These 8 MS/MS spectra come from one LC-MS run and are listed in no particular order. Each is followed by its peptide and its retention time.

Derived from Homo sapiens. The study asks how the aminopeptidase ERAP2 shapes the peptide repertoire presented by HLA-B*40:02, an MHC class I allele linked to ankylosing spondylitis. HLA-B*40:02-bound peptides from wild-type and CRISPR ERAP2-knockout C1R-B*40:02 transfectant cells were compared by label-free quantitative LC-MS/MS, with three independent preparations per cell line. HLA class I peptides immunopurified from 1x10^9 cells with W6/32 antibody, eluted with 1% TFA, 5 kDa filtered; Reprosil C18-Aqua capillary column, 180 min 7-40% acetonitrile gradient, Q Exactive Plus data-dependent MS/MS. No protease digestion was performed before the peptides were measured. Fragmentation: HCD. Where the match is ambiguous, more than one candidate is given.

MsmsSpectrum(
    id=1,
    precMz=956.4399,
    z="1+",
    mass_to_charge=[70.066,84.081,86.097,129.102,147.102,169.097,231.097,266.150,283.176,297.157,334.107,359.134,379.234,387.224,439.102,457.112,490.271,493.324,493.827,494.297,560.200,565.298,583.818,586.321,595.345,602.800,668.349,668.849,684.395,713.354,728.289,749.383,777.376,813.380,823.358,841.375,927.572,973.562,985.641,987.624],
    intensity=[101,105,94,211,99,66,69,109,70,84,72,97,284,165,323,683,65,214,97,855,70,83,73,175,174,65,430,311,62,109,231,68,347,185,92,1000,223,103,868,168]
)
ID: GEM[Oxidation]EPPALP
Reliability: very strong
Fragment ions:
841.375,b8
494.297,y5
777.376,b8-64
379.234,y4-18
728.289,b7
813.380,a8
266.150,int. PPA
70.066,imm P
86.097,imm L/I
823.358,b8-18
334.107,b3
560.200,b5
tR = 58.6 min

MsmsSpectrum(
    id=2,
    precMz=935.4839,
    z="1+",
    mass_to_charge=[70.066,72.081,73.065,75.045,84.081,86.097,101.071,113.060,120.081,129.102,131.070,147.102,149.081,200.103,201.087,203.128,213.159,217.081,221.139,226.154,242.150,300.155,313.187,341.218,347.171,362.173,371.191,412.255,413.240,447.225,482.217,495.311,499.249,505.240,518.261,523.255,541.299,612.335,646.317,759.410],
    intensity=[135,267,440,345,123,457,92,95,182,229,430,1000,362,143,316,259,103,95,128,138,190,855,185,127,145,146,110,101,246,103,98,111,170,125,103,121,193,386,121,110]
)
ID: AEVIQAFSA
Reliability: very strong
Fragment ions:
300.155,b3
86.097,imm L/I
612.335,b6
201.087,b2
72.081,imm V
413.240,b4
541.299,b5
313.187,int. IQA
120.081,imm F
347.171,int. QAF
341.218,int. VIQ
505.240,y5-18
523.255,y5
759.410,b7
412.255,int. VIQA
101.071,imm Q
tR = 71.7 min

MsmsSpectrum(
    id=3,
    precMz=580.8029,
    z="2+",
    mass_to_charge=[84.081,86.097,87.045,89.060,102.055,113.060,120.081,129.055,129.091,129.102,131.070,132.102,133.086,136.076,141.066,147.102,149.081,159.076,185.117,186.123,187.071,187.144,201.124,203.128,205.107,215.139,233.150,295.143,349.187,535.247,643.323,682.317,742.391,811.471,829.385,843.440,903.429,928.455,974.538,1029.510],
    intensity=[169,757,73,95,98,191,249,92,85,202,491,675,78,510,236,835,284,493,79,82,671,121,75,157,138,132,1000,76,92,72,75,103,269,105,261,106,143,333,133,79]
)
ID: GEYGKFFVTL
Reliability: very strong
Fragment ions:
233.150,y2
86.097,imm L/I
132.102,y1
187.071,b2
136.076,imm Y
159.076,a2
928.455,b8
829.385,b7
120.081,imm F
84.081,imm K-17
974.538,y8
215.139,y2-18
811.471,y7
682.317,b6
102.055,imm E
349.187,int. YGK
186.123,int. GK
1029.510,b9
295.143,int. FF
201.124,int. VT
535.247,b5
tR = 91.2 min

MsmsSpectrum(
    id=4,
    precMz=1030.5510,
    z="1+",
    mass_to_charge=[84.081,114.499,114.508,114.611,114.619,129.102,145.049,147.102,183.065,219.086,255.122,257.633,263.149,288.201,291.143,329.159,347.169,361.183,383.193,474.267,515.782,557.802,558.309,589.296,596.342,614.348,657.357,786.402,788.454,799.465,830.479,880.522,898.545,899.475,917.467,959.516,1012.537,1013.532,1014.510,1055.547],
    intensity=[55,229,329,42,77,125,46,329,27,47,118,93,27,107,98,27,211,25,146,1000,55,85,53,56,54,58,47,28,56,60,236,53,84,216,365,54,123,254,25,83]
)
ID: AEIKDGERL
Reliability: very strong
Fragment ions:
474.267,y4
1013.532,precursor-17
830.479,y7
899.475,b8
1012.537,precursor-18
288.201,y2
589.296,y5
84.081,imm K-17
959.516,y8
tR = 30.3 min

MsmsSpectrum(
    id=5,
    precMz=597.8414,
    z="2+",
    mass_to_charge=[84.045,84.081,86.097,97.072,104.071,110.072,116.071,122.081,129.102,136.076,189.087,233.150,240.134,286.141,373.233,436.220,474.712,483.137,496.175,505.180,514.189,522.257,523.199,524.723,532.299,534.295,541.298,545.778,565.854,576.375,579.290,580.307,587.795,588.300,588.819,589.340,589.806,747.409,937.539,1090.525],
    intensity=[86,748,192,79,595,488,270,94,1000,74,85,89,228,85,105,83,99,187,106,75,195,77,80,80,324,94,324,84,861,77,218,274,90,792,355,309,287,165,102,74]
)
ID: KEM[Oxidation]LTKKSTL
Reliability: very strong
Fragment ions:
84.081,imm K-17
532.299,b9^2+
589.340,precursor-17^2+
240.134,b2-18
86.097,imm L/I
747.409,b6
937.539,y8
233.150,y2
84.045,imm E-18
576.375,y5
tR = 19.6 min

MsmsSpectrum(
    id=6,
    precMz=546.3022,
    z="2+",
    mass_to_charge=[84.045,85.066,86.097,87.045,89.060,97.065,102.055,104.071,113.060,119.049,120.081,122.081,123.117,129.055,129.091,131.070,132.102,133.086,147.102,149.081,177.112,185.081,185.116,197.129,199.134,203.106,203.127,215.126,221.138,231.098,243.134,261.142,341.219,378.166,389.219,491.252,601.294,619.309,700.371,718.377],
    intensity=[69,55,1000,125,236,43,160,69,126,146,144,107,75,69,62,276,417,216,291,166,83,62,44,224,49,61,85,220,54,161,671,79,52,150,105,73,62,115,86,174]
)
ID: TEFLQVIEI
Reliability: very strong
Fragment ions:
86.097,imm L/I
243.134,y2-18
132.102,y1
718.377,b6
231.098,b2
102.055,imm E
378.166,b3
120.081,imm F
619.309,b5
389.219,int. FLQ
700.371,b6-18
261.142,y2
491.252,b4
84.045,imm E-18
601.294,b5-18
341.219,int. LQV
tR = 108.8 min

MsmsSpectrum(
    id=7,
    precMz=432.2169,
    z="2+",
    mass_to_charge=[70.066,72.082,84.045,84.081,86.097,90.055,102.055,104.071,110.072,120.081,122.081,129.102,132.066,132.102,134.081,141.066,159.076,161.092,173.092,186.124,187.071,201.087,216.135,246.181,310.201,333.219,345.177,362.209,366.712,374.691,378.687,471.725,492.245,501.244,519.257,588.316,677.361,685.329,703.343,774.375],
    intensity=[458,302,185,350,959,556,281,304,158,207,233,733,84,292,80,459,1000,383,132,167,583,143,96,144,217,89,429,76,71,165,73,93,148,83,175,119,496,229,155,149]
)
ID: GEGKFPSAA
Reliability: very strong
Fragment ions:
159.076,a2
187.071,b2
90.055,y1
677.361,y7
70.066,imm P
345.177,y4
161.092,y2
84.081,imm K-17
102.055,imm E
685.329,b7-18
120.081,imm F
84.045,imm E-18
519.257,b5
186.124,int. GK
703.343,b7
774.375,b8
492.245,y5
501.244,b5-18
378.687,b8-18^2+
tR = 33.8 min

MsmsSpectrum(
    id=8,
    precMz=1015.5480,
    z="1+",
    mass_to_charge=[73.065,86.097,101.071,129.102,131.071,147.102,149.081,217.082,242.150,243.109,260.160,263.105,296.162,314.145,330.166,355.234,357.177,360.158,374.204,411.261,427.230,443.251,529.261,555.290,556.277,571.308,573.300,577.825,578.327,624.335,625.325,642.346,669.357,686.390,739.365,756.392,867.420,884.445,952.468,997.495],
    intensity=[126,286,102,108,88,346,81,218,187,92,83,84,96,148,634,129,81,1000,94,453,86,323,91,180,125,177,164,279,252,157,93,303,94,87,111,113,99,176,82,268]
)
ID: SEILQANQL
Reliability: strong
Fragment ions:
330.166,b3
443.251,b4
642.346,b6
86.097,imm L/I
217.082,b2
242.150,y2-18
571.308,b5
884.445,b8
573.300,y5
624.335,b6-18
314.145,int. QAN
355.234,int. ILQ
556.277,y5-17
756.392,b7
739.365,b7-17
101.071,imm Q
867.420,b8-17
374.204,y3
669.357,y6-17
625.325,b6-17
243.109,int. NQ
686.390,y6
427.230,y4-18
260.160,y2
tR = 67.3 min